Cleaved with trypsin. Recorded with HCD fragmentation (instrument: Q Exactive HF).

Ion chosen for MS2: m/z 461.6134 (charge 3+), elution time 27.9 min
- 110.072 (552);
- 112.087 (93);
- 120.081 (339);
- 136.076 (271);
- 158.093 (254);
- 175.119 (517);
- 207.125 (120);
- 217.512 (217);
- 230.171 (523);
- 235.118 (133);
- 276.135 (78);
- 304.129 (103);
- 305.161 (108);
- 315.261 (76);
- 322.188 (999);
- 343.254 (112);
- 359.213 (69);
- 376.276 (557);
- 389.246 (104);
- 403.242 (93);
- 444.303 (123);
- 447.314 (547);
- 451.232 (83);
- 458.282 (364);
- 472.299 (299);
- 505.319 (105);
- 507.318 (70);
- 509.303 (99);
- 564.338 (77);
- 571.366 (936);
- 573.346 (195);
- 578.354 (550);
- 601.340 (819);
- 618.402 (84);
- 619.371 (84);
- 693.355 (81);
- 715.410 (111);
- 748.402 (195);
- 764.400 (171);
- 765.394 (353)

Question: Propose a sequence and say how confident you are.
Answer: (tmt)-EVIPHMAK(tmt)
How sure: 99%
Runners-up: n/a

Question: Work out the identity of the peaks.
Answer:
H immonium 110.072
cleaved tag 230.171
b1 359.213
y1 376.276
b5^2 403.242
y2 447.314
b2 458.282
b3 571.366
y3 578.354
y4 715.410

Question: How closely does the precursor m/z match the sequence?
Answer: With a calculated m/z of 461.6125, the error comes to +1.9 ppm.

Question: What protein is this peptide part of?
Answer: UDP-glucose glycoprotein glucosyltransferase 2 (ENSRNOG00000063112, A0A8I6AAP2), residues 1281 to 1288; the same sequence is also encoded elsewhere (other genes: 2).

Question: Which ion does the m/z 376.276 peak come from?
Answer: For m/z 376.276, the assignment is y1: the last residue (K), charge 1+.

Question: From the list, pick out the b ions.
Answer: b1, b2, b3 and b5.